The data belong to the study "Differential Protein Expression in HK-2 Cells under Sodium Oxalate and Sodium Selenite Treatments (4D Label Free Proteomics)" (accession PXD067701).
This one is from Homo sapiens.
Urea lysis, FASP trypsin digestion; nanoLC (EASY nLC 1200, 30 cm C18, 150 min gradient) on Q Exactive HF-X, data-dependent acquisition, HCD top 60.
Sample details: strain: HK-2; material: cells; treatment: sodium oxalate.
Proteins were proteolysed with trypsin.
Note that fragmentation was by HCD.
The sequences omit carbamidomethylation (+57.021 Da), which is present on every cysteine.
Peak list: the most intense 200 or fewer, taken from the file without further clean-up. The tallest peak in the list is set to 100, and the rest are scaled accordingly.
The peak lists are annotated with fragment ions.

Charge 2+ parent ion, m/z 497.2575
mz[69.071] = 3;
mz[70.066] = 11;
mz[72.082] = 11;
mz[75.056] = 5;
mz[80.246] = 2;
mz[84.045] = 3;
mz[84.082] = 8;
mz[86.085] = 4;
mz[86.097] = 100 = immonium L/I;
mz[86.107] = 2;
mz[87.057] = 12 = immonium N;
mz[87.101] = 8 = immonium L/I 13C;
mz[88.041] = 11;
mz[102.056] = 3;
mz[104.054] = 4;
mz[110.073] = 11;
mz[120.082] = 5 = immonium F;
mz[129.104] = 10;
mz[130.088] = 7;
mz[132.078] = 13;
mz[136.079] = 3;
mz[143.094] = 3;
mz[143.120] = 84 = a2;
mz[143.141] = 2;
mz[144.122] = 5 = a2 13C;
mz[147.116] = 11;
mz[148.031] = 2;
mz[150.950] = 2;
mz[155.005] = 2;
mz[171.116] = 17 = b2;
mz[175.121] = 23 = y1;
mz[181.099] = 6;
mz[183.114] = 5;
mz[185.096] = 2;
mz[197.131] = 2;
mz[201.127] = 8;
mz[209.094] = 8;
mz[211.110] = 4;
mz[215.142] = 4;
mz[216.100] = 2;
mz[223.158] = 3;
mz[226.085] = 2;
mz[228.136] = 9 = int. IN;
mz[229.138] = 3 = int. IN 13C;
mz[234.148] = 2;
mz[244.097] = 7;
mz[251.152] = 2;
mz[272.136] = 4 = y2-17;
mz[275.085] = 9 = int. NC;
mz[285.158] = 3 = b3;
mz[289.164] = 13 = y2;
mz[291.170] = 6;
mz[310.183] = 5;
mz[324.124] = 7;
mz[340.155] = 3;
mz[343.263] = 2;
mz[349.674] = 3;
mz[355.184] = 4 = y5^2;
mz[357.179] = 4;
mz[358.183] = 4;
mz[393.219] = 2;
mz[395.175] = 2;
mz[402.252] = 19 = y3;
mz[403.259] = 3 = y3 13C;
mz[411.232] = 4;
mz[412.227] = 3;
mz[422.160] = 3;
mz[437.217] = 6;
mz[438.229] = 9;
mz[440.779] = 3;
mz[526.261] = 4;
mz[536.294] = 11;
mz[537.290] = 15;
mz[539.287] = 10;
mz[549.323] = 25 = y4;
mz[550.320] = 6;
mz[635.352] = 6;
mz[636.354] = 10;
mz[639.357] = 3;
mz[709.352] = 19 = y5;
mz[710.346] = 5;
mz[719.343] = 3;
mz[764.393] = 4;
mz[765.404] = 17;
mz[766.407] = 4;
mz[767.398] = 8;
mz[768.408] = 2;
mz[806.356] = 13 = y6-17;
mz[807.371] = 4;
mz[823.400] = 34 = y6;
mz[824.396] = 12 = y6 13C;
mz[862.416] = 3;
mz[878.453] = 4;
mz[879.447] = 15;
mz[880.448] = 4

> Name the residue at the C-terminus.
R (arginine).

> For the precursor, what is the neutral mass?
Evaluating 2 × (m/z − 1.00728) gives 992.500 Da.

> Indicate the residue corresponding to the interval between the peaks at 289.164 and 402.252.
For a gap of 113.088, the match is leucine or isoleucine (L/I), with residue mass 113.084.

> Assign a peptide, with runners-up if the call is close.
GINCFINR
Est. probability: 99%
Other contenders: none in contention

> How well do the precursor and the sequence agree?
We calculate m/z 497.2504, so the error is +14.3 ppm.

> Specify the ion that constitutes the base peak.
The annotation at m/z 86.097 is immonium L/I, which stands for the immonium ion of leucine or isoleucine.